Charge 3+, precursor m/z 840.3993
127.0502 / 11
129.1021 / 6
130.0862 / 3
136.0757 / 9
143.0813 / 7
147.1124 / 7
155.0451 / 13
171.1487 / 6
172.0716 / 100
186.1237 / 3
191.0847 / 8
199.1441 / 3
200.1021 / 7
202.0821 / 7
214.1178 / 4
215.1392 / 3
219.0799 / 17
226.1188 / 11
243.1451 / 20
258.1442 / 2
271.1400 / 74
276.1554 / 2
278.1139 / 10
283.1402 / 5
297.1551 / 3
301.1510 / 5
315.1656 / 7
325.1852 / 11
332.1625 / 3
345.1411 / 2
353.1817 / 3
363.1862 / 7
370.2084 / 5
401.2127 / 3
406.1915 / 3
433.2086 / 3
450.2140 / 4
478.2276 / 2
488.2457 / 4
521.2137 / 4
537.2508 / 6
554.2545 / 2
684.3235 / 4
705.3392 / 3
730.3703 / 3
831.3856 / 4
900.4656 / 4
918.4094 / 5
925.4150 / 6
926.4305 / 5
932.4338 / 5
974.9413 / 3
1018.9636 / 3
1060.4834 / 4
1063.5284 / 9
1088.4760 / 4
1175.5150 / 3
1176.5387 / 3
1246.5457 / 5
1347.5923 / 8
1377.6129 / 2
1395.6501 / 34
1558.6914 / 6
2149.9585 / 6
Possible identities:
* GNVVNSIYNYPTHQTFFSSSEK: very high, 99%
Mods: none; Calculated monoisotopic mass: 2518.1765 Da; Intensity explained: 72%; Organism: Bacillus subtilis; Measured neutral mass: 2518.176 Da; Order not shown by the fragments: G1-N2, N5-S6, Y8-N9, P11-H13
Annotation: 147.1124 -> y1, 276.1554 -> y2, 363.1862 -> y3, 450.2140 -> y4, 537.2508 -> y5, 684.3235 -> y6, 831.3856 -> y7, 932.4338 -> y8, 1060.4834 -> y9, 1395.6501 -> y12, 1558.6914 -> y13, 918.4094 -> y15^2+, 974.9413 -> y16^2+, 2149.9585 -> y18, 172.0716 -> b2, 271.1400 -> b3, 370.2084 -> b4, 129.1021 -> y1-18, 130.0862 -> y1-17, 258.1442 -> y2-18, 155.0451 -> b2-17, 353.1817 -> b4-17, 554.2545 -> b6-17, 243.1451 -> a3, 171.1487 -> int. VV-28, 186.1237 -> int. NV-28, 199.1441 -> int. VV, 202.0821 -> int. NS, 214.1178 -> int. NV, 278.1139 -> int. YN, 283.1402 -> int. VNS-18, 297.1551 -> int. NSI-18, 301.1510 -> int. VNS, 315.1656 -> int. NSI, 478.2276 -> int. NSIY, 136.0757 -> immonium Y

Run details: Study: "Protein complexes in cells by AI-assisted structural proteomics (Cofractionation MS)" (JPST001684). Organism of origin: Bacillus subtilis subsp. subtilis str. 168. Peptides were produced with trypsin as the protease. Instrument of acquisition: Q Exactive.